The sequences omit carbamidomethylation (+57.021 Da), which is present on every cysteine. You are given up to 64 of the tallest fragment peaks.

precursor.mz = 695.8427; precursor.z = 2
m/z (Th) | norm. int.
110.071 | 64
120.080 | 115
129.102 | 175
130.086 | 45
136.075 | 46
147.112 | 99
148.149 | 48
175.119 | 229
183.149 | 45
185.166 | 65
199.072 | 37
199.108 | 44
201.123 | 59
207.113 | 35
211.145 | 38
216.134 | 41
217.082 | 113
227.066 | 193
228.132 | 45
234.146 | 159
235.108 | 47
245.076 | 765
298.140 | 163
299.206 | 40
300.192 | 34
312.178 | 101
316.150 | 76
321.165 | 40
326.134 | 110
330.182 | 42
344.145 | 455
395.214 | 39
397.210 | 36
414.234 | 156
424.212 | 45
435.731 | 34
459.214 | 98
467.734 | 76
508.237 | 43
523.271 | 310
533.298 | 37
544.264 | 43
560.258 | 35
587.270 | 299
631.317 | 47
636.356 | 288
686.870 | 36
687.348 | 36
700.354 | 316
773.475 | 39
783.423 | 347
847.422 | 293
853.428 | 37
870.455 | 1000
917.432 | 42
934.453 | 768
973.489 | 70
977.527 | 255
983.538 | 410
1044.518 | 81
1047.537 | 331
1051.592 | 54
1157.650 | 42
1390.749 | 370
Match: EDVLSFIQM(ox)HR
Probability correct: 0.99
PTMs: oxidation on M9
Calculated monoisotopic mass: 1389.6711 Da
Precursor mass error: -0.2 ppm
Share of listed intensity explained: 74%
Neutral mass: 1389.671 Da
Fragment annotation: 870.455 (y7-CH4SO), 934.453 (y7), 245.076 (b2), 344.145 (b3), 983.538 (y8-CH4SO), 783.423 (y6-CH4SO), 1047.537 (y8), 700.354 (y5), 523.271 (y4-CH4SO), 587.270 (y4), 847.422 (y6), 636.356 (y5-CH4SO), 175.119 (y1), 227.066 (b2-H2O), 120.080 (immonium F), 217.082 (a2), 326.134 (b3-H2O), 312.178 (y2), 459.214 (y3), 316.150 (a3), 467.734 (y7++), 110.071 (immonium H), 201.123 (LS internal), 631.317 (y10++), 235.108 (SF internal), 424.212 (y6++), 544.264 (b5), 917.432 (y7-NH3), 395.214 (y3-CH4SO), 207.113 (SF-CO internal), 300.192 (VLS internal), 435.731 (y7-CH4SO++)

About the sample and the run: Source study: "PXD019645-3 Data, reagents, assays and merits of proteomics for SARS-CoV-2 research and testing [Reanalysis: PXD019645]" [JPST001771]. The sample: material: cells. Peptides were generated by digestion with trypsin. What were the spectra measured on? Orbitrap Fusion Lumos.